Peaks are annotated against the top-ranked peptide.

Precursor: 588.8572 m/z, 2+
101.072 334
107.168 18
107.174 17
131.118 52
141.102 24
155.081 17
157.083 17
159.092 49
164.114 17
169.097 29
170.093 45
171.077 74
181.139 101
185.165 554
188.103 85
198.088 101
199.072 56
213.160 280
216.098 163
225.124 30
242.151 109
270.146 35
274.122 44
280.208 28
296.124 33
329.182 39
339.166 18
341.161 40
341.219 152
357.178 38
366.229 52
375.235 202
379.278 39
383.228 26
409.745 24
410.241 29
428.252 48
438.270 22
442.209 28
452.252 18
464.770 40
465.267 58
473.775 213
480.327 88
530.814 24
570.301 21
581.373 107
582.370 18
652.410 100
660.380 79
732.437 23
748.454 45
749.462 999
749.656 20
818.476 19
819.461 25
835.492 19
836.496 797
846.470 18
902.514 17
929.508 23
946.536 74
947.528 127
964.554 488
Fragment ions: 101.072 = imm Q; 141.102 = internal PA-CO; 164.114 = y1-NH3; 169.097 = internal PA; 181.139 = y1; 185.165 = a2; 188.103 = internal QS-CO; 198.088 = internal QS-H2O; 213.160 = b2; 216.098 = internal QS; 242.151 = internal LQ; 270.146 = internal PAT; 280.208 = y2; 329.182 = internal LQS; 341.219 = b3; 357.178 = internal SPAT; 366.229 = y7-H2O^2; 375.235 = y7^2; 379.278 = y3; 409.745 = y8-H2O^2; 410.241 = b4-H2O; 428.252 = b4; 473.775 = y9-H2O^2; 480.327 = y4; 530.814 = y10-NH3^2; 581.373 = y5; 652.410 = y6; 732.437 = y7-NH3; 749.462 = y7; 836.496 = y8; 946.536 = y9-H2O; 947.528 = y9-NH3; 964.554 = y9
Leading candidate: VLQSPATTVVR(+6.02) - 99%
Modifications: a heavy SILAC label on R11; Molecular formula: C45[13C]6H91N15O16; Theoretical neutral mass: 1175.6970 Da; Mass error: +2.5 ppm; Bond coverage: 9 of 10; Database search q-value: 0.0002; From protein: Polyribonucleotide nucleotidyltransferase 1, mitochondrial (PNPT1, Q8TCS8); Residues: 751-761; Neutral mass: 1175.700 Da

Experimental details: Sample source (organism): Homo sapiens. The sample was digested using trypsin. Instrument: Q Exactive; fragmentation: HCD.